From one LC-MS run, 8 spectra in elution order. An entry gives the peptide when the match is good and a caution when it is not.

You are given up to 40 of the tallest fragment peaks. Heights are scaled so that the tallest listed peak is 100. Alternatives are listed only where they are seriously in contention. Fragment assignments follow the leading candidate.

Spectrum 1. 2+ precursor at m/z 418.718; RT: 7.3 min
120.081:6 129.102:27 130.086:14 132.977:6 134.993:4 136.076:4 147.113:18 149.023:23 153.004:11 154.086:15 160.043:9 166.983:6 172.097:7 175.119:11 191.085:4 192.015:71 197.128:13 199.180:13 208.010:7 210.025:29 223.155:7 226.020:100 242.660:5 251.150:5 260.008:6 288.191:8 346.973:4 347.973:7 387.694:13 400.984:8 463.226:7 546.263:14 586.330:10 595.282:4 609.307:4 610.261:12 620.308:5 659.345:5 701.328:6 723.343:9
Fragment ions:
175.119,y1 +R
463.226,y4 +NSS
610.261,y5 +M(+15.99)
723.343,y6 +L
546.263,y5-64
659.345,y6-64
199.180,a2
Matches: {"ILM(+15.99)NSSR": 0.90}

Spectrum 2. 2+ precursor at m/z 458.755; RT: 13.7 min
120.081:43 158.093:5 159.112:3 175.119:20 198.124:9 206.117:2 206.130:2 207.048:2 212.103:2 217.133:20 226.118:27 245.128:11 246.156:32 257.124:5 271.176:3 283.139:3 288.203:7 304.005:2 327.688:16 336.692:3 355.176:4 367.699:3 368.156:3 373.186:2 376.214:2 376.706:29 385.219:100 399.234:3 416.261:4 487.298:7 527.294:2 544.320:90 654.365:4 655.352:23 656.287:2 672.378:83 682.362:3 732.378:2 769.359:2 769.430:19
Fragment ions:
175.119,y1 +R
288.203,y2 +L
416.261,y3 +Q
487.298,y4 +A
544.320,y5 +G
672.378,y6 +Q
336.692,y6(2+)
769.430,y7 +P
385.219,y7(2+)
245.128,b2 +FP
373.186,b3 +Q
158.093,y1-17
271.176,y2-17
399.234,y3-17
527.294,y5-17
655.352,y6-17
376.706,y7-17(2+)
355.176,b3-18
217.133,a2
198.124,internal-PQ-28
226.118,internal-PQ
257.124,internal-QGA
283.139,internal-PQG
120.081,Imm-F
Matches: {"FPQGAQLR": 0.99}

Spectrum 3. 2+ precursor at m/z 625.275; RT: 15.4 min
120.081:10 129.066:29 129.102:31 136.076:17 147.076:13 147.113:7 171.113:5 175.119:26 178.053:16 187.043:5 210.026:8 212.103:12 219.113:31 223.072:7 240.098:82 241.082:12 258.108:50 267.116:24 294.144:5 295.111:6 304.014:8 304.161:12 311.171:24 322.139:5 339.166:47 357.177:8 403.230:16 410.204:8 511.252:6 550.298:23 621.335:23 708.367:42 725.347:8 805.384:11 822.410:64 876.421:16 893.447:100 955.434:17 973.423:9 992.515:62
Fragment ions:
147.113,y1 +K
511.252,y4 +YSN
725.347,y6 +VD
955.434,y8 +TE
295.111,b2 +YM
129.102,y1-18
267.116,a2
136.076,Imm-Y
Matches: {"YMTEVDYSNK": 0.90}
Looks chimeric with: EQVANSAFVER (2+, m/z 625.31): y1 175.119, b2 258.108, y2 304.161, b3 357.177, y3 403.230, y4 550.298, y5 621.335, y6 708.367, y7 822.410, y8 893.447, y9 992.515

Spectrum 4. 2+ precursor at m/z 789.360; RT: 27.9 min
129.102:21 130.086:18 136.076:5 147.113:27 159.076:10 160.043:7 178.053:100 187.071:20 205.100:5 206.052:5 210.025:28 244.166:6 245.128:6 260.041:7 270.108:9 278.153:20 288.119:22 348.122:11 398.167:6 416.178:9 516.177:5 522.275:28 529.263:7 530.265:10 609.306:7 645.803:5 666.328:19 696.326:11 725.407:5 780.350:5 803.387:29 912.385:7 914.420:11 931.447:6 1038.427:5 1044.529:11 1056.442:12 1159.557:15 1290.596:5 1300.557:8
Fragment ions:
147.113,y1 +K
278.153,y2 +M
522.275,y4 +PF
609.306,y5 +S
666.328,y6 +G
803.387,y7 +H
931.447,y8 +Q
1044.529,y9 +L
1159.557,y10 +D
1290.596,y11 +M
645.803,y11(2+)
696.326,y12(2+) +T
187.071,b2 +GE
288.119,b3 +T
912.385,b8
1056.442,b10 +GS
1300.557,b12 +PF
129.102,y1-18
130.086,y1-17
914.420,y8-17
270.108,b3-18
516.177,b5-18
1038.427,b10-18
159.076,a2
780.350,precursor-18(2+)
245.128,internal-PF
348.122,internal-TMD
Matches: {"GETMDLQHGSPFMK": 0.99}

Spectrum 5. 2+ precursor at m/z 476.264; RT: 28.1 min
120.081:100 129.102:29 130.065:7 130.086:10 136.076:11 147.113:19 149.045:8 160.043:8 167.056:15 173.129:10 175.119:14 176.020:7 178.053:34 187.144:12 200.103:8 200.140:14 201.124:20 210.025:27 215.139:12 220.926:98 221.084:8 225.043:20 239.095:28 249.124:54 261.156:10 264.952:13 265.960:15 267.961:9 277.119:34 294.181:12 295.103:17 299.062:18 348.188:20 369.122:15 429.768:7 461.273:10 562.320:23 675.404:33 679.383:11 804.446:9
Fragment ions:
147.113,y1 +K
261.156,y2 +N
348.188,y3 +S
461.273,y4 +L
562.320,y5 +T
675.404,y6 +I
804.446,y7 +E
277.119,b2 +FE
129.102,y1-18
130.086,y1-17
249.124,a2
120.081,Imm-F
Matches: {"FEITLSNK": 0.99}

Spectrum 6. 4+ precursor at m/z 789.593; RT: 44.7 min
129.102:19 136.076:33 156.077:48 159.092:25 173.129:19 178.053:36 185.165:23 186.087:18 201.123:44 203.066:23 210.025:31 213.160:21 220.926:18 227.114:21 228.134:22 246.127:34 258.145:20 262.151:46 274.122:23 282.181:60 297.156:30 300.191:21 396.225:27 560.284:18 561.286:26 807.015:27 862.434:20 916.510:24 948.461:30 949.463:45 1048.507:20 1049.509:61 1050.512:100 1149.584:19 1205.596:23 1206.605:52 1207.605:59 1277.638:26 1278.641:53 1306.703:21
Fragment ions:
262.151,y2 +SR
807.015,y21(3+)
203.066,b2 +DS
136.076,Imm-Y
159.092,Imm-W
Matches: {"DSGQYWPSIYHTMASPC(+57.02)SAMAYHHDSR": 0.60, "something else": 0.40}

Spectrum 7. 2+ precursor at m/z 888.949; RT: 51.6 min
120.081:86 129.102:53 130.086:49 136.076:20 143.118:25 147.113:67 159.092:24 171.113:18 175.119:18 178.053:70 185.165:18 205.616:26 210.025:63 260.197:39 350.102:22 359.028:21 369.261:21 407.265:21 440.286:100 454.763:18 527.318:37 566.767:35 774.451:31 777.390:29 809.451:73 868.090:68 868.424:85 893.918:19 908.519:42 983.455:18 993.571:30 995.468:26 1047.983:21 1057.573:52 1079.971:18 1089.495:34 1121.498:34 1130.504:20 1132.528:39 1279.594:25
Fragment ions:
147.113,y1 +K
440.286,y4 +PPV
527.318,y5 +S
1057.573,y10
171.113,b2 +VA
129.102,y1-18
130.086,y1-17
993.571,y10-64
143.118,a2
350.102,internal-SM(+15.99)D
Matches: {"VASM(+15.99)DSIGNLM(+15.99)VSPPVK": 0.90}

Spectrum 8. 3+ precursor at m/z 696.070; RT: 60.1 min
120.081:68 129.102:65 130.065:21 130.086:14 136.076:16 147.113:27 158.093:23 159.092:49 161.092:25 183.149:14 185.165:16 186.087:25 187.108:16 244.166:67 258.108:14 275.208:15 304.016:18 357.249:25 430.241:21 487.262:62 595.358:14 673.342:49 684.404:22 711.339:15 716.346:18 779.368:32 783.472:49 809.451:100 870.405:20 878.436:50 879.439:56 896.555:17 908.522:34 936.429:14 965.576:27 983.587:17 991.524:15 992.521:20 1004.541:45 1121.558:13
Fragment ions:
147.113,y1 +K
244.166,y2 +P
357.249,y3 +L
1004.541,y9
684.404,b7
783.472,b8 +V
896.555,b9 +L
983.587,b10 +S
129.102,y1-18
130.086,y1-17
965.576,b10-18
136.076,Imm-Y
Matches: {"KGLINTGVLSVGADQYLLPK": 0.90}
Looks chimeric with: DKEETLPLEDGWWGPGTR (3+, m/z 696.00): y4 430.241, y5 487.262, y6 673.342, b6 716.346

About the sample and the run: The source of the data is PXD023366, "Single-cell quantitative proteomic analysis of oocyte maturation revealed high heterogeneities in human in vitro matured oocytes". Biological source: Homo sapiens. Sample details: material: oocyte (single cell); time: metaphase II; treatment: in vitro maturation. Proteins were proteolysed with trypsin. The instrument in this experiment was Q Exactive HF; ions were fragmented by HCD.